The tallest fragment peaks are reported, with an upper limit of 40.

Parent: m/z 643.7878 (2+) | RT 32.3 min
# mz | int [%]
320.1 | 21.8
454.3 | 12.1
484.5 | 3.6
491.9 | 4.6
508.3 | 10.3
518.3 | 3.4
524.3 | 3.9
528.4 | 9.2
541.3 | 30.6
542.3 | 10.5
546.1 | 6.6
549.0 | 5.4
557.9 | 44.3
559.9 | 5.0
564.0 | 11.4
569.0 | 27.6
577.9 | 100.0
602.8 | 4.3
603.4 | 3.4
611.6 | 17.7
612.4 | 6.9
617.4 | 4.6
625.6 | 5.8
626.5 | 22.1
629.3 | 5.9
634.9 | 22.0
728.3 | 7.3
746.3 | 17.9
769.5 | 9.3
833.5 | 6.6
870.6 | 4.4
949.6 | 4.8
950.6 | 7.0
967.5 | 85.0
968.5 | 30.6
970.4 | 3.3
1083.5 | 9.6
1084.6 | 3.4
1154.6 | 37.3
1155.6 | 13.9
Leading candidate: GDM[+15.9949]PTEVSHLAN - very strong
Chemical formula: C52H83N15O21S
Calculated monoisotopic mass: 1285.5609 Da
Precursor mass error: +0.1 ppm
Bond coverage: 9 of 11
Residues whose order the peaks leave open: G1-D2, E6-V7
Assignments:
  320.1 b3
  454.3 y4
  484.5 y9²⁺
  518.3 b5
  524.3 y5-NH3
  541.3 y5
  542.3 y5 iso1
  557.9 y10²⁺
  569.0 b11-H2O²⁺
  577.9 b11²⁺
  629.3 b6-H2O
  634.9 p-H2O²⁺
  728.3 b7-H2O
  746.3 b7
  769.5 y7
  833.5 b8
  870.6 y8
  949.6 y9-H2O
  950.6 y9-NH3
  967.5 y9
  968.5 y9 iso1
  970.4 b9
  1083.5 b10
  1084.6 b10 iso1
  1154.6 b11
  1155.6 b11 iso1

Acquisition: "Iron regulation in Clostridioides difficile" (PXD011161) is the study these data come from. Taxonomy: Clostridioides difficile 050-P50-2011. Conditions of this sample: material: cells (cytoplasmic proteome); genotype: wild type; treatment: high iron; dose: 15 µM iron; time: exponential growth phase; medium: Clostridium difficile minimal medium (CDMM). The proteins underwent trypsin digestion. Acquired on LTQ Orbitrap Elite with CID. Fragment masses are of low resolution, good to about 0.5 m/z.